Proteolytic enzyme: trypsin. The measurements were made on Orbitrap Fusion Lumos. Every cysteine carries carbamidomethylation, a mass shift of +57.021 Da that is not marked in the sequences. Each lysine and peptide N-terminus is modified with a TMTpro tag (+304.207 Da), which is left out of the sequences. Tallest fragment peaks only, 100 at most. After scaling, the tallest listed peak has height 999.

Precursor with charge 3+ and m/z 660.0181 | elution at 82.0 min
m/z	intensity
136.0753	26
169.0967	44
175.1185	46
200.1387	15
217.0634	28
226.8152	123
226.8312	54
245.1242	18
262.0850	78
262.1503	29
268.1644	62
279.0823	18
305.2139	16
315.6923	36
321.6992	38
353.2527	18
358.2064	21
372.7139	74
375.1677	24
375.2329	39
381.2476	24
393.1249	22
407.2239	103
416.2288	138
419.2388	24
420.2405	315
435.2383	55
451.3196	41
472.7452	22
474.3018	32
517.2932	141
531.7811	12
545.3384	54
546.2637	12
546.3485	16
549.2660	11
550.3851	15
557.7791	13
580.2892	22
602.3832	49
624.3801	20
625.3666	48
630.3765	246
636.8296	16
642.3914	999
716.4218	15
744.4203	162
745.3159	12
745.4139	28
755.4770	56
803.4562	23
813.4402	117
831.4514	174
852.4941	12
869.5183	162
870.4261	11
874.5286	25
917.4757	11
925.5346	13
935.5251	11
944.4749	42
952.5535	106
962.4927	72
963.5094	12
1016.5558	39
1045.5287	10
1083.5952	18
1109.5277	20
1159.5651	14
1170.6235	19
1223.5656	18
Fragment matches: 175.1185 = y1 +R | 262.1503 = y2 +S | 375.2329 = y3 +L | 474.3018 = y4 +V | 545.3384 = y5 +A | 642.3914 = y6 +P | 321.6992 = y6++ | 755.4770 = y7 +I | 869.5183 = y8 +N | 1016.5558 = y9 +M(+15.99) | 420.2405 = b1 +D | 517.2932 = b2 +P | 630.3765 = b3 +L | 744.4203 = b4 +N | 831.4514 = b5 +S | 962.4927 = b6 +M | 1109.5277 = b7 +M(+15.99) | 1223.5656 = b8 +N | 245.1242 = y2-NH3 | 358.2064 = y3-NH3 | 624.3801 = y6-H2O | 625.3666 = y6-NH3 | 852.4941 = y8-NH3 | 952.5535 = y9-CH4SO | 1083.5952 = y10-CH4SO | 1170.6235 = y11-CH4SO | 813.4402 = b5-H2O | 944.4749 = b6-H2O | 1045.5287 = b7-CH4SO | 1159.5651 = b8-CH4SO | 602.3832 = a3 | 716.4218 = a4 | 803.4562 = a5 | 169.0967 = internal PA | 262.0850 = internal M(+15.99)N | 268.1644 = internal PAV | 279.0823 = internal MM(+15.99) | 375.1677 = internal M(+15.99)NI | 381.2476 = internal IPAV | 393.1249 = internal MM(+15.99)N | 305.2139 = cleaved tag
Putative peptide: DPLNSMM(+15.99)NIPAVLSR (confidence 99%)
Mods: oxidation on M7
Explained intensity: 78%
Bonds covered: 14 of 14
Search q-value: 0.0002
Stretches of unproven order: none